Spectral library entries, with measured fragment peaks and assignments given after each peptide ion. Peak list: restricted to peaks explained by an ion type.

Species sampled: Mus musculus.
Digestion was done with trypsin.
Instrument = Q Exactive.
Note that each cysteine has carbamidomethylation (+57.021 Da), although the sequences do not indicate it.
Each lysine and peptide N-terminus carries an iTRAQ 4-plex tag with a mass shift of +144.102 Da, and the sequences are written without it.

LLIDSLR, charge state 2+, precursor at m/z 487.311
Mz=145.108 height=45 id=whole tag
Mz=158.093 height=15 id=y1-NH3+
Mz=173.129 height=8 id=internal SL-CO
Mz=175.119 height=68 id=y1+
Mz=199.181 height=10 id=internal LI-CO
Mz=201.124 height=8 id=internal SL
Mz=227.176 height=10 id=internal LI
Mz=230.198 height=15 id=a1+
Mz=258.193 height=32 id=b1+
Mz=271.176 height=12 id=y2-NH3+
Mz=288.203 height=6 id=y2+
Mz=298.140 height=6 id=internal IDS-H2O
Mz=316.150 height=5 id=internal IDS
Mz=358.208 height=6 id=y3-NH3+
Mz=371.278 height=20 id=b2+
Mz=375.235 height=91 id=y3+
Mz=429.234 height=5 id=internal LIDS
Mz=456.368 height=4 id=a3+
Mz=473.236 height=10 id=y4-NH3+
Mz=484.362 height=12 id=b3+
Mz=490.262 height=23 id=y4+
Mz=599.390 height=31 id=b4+
Mz=603.346 height=39 id=y5+
Mz=668.411 height=12 id=b5-H2O+
Mz=686.422 height=13 id=b5+
Mz=716.431 height=100 id=y6+
Est. probability: 0.95

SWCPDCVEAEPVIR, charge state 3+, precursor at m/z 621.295
Mz=133.043 height=22 id=imm. C(cam)
Mz=145.108 height=51 id=whole tag
Mz=158.092 height=27 id=y1-NH3+
Mz=175.119 height=100 id=y1+
Mz=232.141 height=18 id=b1+
Mz=271.176 height=17 id=y2-NH3+
Mz=288.203 height=13 id=y2+
Mz=373.117 height=16 id=internal CPD
Mz=418.219 height=13 id=b2+
Mz=467.297 height=18 id=y4-NH3+
Mz=484.324 height=81 id=y4+
Mz=550.256 height=20 id=a3+
Mz=578.252 height=70 id=b3+
Mz=613.368 height=15 id=y5+
Mz=684.404 height=50 id=y6+
Mz=790.332 height=31 id=b5+
Mz=813.448 height=66 id=y7+
Mz=912.514 height=17 id=y8+
Mz=950.357 height=13 id=b6+
Est. probability: 0.99

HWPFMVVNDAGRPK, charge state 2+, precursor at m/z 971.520
Mz=110.071 height=8 id=imm. H
Mz=145.109 height=56 id=whole tag
Mz=159.092 height=19 id=imm. W
Mz=254.174 height=10 id=a1+
Mz=282.168 height=47 id=b1+
Mz=291.215 height=26 id=y1+
Mz=301.113 height=10 id=internal NDA
Mz=376.168 height=38 id=internal PFM
Mz=388.267 height=76 id=y2+
Mz=400.195 height=9 id=internal DAGR
Mz=468.247 height=16 id=b2+
Mz=475.238 height=18 id=internal PFMV
Mz=584.367 height=9 id=y4-NH3+
Mz=655.403 height=26 id=y5-NH3+
Mz=672.428 height=100 id=y5+
Mz=712.365 height=14 id=b4+
Mz=787.454 height=15 id=y6+
Mz=901.497 height=12 id=y7+
Mz=1000.563 height=15 id=y8+
Mz=1099.628 height=9 id=y9+
Mz=1230.680 height=10 id=y10+
Mz=1457.768 height=14 id=y12-NH3+
Mz=1474.794 height=75 id=y12+
Mz=1660.870 height=13 id=y13+
Est. probability: 0.99

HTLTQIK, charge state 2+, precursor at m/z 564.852
Mz=110.071 height=15 id=imm. H
Mz=145.108 height=35 id=whole tag
Mz=187.144 height=7 id=internal TL-CO
Mz=215.139 height=9 id=internal TL
Mz=230.113 height=12 id=internal TQ
Mz=254.173 height=8 id=a1+
Mz=282.168 height=15 id=b1+
Mz=291.215 height=100 id=y1+
Mz=325.187 height=6 id=internal LTQ-H2O
Mz=343.197 height=5 id=internal LTQ
Mz=365.206 height=4 id=b2-H2O+
Mz=383.216 height=14 id=b2+
Mz=404.299 height=62 id=y2+
Mz=444.245 height=6 id=internal TLTQ
Mz=468.306 height=4 id=a3+
Mz=478.290 height=5 id=b3-H2O+
Mz=496.300 height=7 id=b3+
Mz=514.348 height=13 id=y3-H2O+
Mz=515.330 height=30 id=y3-NH3+
Mz=532.358 height=21 id=y3+
Mz=555.848 height=23 id=precursor-H2O++
Mz=579.338 height=14 id=b4-H2O+
Mz=615.395 height=5 id=y4-H2O+
Mz=633.406 height=68 id=y4+
Mz=707.397 height=10 id=b5-H2O+
Mz=725.407 height=11 id=b5+
Mz=728.481 height=4 id=y5-H2O+
Mz=746.490 height=40 id=y5+
Mz=829.527 height=7 id=y6-H2O+
Mz=838.491 height=4 id=b6+
Mz=847.538 height=60 id=y6+
Est. probability: 0.99